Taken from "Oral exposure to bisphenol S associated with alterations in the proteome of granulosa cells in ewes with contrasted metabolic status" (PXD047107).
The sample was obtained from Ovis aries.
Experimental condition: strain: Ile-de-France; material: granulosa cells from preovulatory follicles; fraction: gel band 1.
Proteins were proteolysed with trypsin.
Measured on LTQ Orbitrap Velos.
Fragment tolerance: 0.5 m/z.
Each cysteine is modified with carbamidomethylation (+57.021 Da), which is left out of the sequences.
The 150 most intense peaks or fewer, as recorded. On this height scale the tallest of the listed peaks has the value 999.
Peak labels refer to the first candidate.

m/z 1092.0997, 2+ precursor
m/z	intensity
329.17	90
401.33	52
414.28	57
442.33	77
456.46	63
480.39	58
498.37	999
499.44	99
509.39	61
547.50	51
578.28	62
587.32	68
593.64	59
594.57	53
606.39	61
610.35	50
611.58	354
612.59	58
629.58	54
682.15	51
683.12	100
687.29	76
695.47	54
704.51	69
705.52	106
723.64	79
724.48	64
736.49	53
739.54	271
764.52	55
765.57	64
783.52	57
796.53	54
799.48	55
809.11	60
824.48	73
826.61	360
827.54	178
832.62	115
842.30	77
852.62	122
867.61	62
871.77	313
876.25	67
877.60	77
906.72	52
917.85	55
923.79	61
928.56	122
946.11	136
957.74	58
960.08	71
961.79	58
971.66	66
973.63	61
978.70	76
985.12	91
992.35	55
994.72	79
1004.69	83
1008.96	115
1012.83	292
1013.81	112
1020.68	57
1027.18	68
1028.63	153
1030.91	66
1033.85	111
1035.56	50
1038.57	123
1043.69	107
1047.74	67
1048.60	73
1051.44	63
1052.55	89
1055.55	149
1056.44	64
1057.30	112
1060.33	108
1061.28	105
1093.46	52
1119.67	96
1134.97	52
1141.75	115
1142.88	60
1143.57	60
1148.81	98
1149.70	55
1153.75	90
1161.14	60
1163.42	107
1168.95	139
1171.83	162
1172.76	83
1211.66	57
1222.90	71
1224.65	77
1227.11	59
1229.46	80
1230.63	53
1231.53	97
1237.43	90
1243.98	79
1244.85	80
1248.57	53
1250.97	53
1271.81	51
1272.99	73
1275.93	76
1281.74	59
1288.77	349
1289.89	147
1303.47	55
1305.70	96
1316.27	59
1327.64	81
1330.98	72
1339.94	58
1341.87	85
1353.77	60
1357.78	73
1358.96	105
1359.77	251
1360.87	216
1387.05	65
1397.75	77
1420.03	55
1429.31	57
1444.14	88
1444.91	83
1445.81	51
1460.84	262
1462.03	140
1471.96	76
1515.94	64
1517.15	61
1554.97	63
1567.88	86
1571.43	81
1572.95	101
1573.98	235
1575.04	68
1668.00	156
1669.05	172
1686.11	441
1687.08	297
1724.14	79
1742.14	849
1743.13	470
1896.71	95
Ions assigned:
y3	401.33
y4	498.37
y5	611.58
y6	739.54
y7	826.61
y8	1012.83
y9	1141.75
y10	1288.77
y11	1359.77
y12	1460.84
y13	1573.98
y15	1742.14
y15++	871.77
y17++	985.12
b3	329.17
b4	442.33
b6	610.35
b7	723.64
b8	824.48
b11	1171.83
b12	1357.78
b14	1572.95
b15	1686.11
y4-H2O	480.39
y8-H2O	994.72
y10-NH3	1271.81
y11-H2O	1341.87
y15-H2O	1724.14
b7-H2O	705.52
b9-H2O	877.60
b11-H2O	1153.75
b14-H2O	1554.97
b15-H2O	1668.00
a7	695.47
a8	796.53
y4 isotope	499.44
y5 isotope	612.59
y7 isotope	827.54
y8 isotope	1013.81
y9 isotope	1142.88
b11 isotope	1172.76
y10 isotope	1289.89
y11 isotope	1360.87
y12 isotope	1462.03
y13 isotope	1575.04
b15-H2O isotope	1669.05
b15 isotope	1687.08
y15 isotope	1743.13
Shortlist:
* TINIPALTAM[+15.9949]EWSQLPLLR [very high]
Modifications: oxidation on M10
Molecular formula: C99H163N25O28S
Calculated monoisotopic mass: 2182.1820 Da
Share of listed intensity explained: 54%
Cleavages seen: 14 of 18
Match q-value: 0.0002